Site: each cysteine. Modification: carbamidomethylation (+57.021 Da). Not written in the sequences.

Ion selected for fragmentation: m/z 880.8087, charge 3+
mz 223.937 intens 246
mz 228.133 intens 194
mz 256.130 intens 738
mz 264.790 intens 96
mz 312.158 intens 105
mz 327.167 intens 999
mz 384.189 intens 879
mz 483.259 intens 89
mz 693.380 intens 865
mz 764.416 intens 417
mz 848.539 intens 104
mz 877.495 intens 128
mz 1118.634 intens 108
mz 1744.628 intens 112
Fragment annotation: {"693.380": "y7", "764.416": "y8", "877.495": "y9", "1118.634": "y11", "256.130": "b2", "327.167": "b3", "384.189": "b4", "483.259": "b5", "228.133": "a2", "312.158": "int PVD"}
Call: [Formyl]-NIAGVETSPVDALNLLQLAPGGHLGR
Conf.: low, 40%
Measured neutral mass: 2639.404 Da

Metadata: In terms of species, the sample is from Sordaria macrospora. Recorded for this sample: material: mycelium, biotin affinity-enriched proteins; medium: Biomalt maize medium. The protein sample was treated with trypsin for digestion. The mass spectrometer was Q Exactive HF. Fragment peaks have been charge-reduced to 1+ wherever their charge could be determined.